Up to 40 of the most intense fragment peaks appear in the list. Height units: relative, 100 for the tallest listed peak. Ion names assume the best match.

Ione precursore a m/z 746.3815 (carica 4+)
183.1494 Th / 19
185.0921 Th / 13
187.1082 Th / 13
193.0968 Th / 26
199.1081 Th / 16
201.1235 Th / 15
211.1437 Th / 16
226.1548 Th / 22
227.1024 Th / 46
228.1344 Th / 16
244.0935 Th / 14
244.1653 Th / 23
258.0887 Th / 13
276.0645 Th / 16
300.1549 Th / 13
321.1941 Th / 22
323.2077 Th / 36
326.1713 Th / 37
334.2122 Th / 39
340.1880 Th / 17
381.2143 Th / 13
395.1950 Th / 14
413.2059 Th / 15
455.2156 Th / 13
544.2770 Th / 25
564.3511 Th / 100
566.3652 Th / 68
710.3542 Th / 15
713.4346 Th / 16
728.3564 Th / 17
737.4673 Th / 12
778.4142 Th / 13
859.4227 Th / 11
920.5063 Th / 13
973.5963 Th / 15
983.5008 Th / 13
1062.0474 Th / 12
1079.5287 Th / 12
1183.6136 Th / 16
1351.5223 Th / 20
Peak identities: none
Top hit: no peptide assigned
Precursor neutral mass: 2981.497 Da

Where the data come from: Protease for the digest: trypsin. Tandem mass spectra were obtained on Q Exactive by means of HCD fragmentation.